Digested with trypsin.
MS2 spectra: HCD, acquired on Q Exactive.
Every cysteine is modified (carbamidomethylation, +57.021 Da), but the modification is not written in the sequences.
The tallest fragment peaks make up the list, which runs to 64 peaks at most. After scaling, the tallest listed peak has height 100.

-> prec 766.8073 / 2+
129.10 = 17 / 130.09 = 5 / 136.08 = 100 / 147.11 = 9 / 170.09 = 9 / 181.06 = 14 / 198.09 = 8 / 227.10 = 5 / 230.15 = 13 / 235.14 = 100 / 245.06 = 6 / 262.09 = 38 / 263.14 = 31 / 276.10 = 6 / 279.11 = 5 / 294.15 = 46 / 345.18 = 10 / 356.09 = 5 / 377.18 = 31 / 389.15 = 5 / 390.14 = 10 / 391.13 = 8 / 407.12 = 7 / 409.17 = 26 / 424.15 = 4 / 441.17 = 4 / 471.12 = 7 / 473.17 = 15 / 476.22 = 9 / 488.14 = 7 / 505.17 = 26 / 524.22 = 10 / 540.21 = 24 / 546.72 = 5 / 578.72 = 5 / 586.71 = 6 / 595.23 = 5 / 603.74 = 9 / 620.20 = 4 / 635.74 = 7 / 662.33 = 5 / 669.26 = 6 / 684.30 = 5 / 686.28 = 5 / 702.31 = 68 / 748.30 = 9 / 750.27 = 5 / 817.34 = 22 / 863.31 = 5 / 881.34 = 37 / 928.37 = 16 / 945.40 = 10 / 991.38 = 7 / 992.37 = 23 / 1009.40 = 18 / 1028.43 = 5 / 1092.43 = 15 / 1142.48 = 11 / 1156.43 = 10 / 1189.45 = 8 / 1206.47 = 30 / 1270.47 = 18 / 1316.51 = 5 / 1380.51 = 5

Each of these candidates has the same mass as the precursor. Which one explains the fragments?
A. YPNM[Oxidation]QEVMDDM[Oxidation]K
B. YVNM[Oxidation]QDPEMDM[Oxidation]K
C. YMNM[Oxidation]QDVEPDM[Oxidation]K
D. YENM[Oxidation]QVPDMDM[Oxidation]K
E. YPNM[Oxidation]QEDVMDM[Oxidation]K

Chosen: B (YVNM[Oxidation]QDPEMDM[Oxidation]K). Ion matches (b and y): 4 for A, 15 for B, 3 for C, 4 for D and 4 for E.

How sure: near certain
Fragment annotation:
147.11: y1
294.15: y2
409.17: y3
540.21: y4
669.26: y5
881.34: y7
441.17: y7++
1009.40: y8
1156.43: y9
578.72: y9++
1270.47: y10
635.74: y10++
263.14: b2
377.18: b3
524.22: b4
129.10: y1-H2O
130.09: y1-NH3
230.15: y2-CH4SO
345.18: y3-CH4SO
476.22: y4-CH4SO
702.31: y6-CH4SO
748.30: y6-H2O
817.34: y7-CH4SO
945.40: y8-CH4SO
991.38: y8-H2O
992.37: y8-NH3
1092.43: y9-CH4SO
546.72: y9-CH4SO++
1206.47: y10-CH4SO
603.74: y10-CH4SO++
750.27: b6-NH3
235.14: a2
227.10: internal-PE
262.09: internal-NM[Oxidation]
276.10: internal-M[Oxidation]Q
390.14: internal-NM[Oxidation]Q
391.13: internal-M[Oxidation]QD
473.17: internal-DPEM
505.17: internal-NM[Oxidation]QD
620.20: internal-PEMDM[Oxidation]
136.08: imm. Y